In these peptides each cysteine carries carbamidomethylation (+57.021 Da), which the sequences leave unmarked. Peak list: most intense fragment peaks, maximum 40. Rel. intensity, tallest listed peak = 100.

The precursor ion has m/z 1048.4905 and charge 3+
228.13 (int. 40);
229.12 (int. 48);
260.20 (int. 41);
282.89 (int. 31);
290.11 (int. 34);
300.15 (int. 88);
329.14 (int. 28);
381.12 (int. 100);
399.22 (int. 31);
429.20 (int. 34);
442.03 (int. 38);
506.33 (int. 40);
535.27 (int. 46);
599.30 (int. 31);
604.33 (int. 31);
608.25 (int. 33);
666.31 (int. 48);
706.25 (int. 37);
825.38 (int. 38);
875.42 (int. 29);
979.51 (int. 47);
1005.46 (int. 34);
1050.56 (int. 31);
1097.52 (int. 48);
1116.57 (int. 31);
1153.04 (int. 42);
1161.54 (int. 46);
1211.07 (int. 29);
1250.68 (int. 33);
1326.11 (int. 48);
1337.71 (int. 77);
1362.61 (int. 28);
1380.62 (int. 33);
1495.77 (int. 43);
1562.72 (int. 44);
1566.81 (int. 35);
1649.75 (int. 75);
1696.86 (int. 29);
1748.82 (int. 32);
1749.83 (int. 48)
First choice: YGCLNDVQVSCVVSGSCAAHSLLMTTEGK (prob. 0.90)
Calculated monoisotopic mass: 3142.4192 Da; Error: +9.7 ppm; Protein match: Regulator of chromosome condensation 2 (RCC2, A0A671VEK8); Position in protein: 124-152; Protein's organism: Sparus aurata; Precursor neutral mass: 3142.450 Da
Identified fragments:
m/z 228.13: internal LN
m/z 329.14: internal NDV
m/z 381.12: b3
m/z 535.27: y5
m/z 608.25: b5
m/z 666.31: y6
m/z 706.25: b6-NH3
m/z 825.38: y16^2
m/z 979.51: y9
m/z 1097.52: y21^2
m/z 1116.57: y10
m/z 1153.04: y22-NH3^2
m/z 1161.54: y22^2
m/z 1211.07: y23^2
m/z 1562.72: y15
m/z 1649.75: y16
m/z 1748.82: y17
m/z 1749.83: y17 13C

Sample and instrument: The sample was obtained from Sparus aurata. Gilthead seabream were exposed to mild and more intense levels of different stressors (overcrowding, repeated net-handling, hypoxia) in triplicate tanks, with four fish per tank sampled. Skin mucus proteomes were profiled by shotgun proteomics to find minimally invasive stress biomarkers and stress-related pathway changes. The sample: material: skin mucus; treatment: hypoxia. Digestion enzyme: trypsin. MS used: Q Exactive.